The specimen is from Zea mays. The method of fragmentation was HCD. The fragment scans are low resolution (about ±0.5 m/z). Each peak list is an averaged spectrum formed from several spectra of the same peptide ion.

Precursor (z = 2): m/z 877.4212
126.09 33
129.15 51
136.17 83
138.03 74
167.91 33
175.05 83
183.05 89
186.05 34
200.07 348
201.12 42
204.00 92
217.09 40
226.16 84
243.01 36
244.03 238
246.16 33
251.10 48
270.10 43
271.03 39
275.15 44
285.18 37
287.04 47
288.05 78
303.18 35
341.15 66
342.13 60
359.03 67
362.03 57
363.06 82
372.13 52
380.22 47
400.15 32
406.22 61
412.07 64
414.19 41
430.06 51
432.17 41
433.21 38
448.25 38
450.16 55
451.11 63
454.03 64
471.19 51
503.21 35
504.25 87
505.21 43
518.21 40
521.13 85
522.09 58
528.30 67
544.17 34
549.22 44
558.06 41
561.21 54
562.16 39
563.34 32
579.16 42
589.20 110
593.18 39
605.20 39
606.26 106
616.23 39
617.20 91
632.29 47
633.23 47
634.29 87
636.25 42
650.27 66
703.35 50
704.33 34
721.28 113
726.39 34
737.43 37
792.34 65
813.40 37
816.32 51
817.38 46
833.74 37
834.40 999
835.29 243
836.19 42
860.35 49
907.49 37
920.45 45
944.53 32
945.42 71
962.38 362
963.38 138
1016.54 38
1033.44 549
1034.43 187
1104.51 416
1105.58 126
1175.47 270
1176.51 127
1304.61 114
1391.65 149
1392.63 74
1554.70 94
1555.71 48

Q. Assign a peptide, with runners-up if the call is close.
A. AQYSEAAAQPTSTTTAR, probability 99%

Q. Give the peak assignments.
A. 834.40 y(8); 1033.44 y(10); 1104.51 y(11); 962.38 y(9); 200.07 b(2); 1175.47 y(12); 835.29 y(8) 13C; 1034.43 y(10) 13C; 1391.65 y(14); 963.38 y(9) 13C; 1176.51 y(12) 13C; 1105.58 y(11) 13C; 1304.61 y(13); 721.28 b(7); 1554.70 y(15); 183.05 b(2)-NH3; 136.17 immonium Y; 175.05 y(1); 363.06 b(3); 1392.63 y(14) 13C; 945.42 y(9)-NH3; 650.27 b(6); 792.34 b(8); 450.16 b(4); 561.21 b(5)-H2O; 816.32 y(8)-H2O; 703.35 b(7)-H2O; 1555.71 y(15) 13C; 632.29 b(6)-H2O; 920.45 b(9); 549.22 y(5); 636.25 y(6); 579.16 b(5); 432.17 b(4)-H2O; 448.25 y(4); 1016.54 y(10)-NH3; 737.43 y(7); 246.16 y(2); 944.53 y(9)-H2O

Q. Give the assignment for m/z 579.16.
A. m/z 579.16: b(5), the first 5 residues (AQYSE), charge 1+.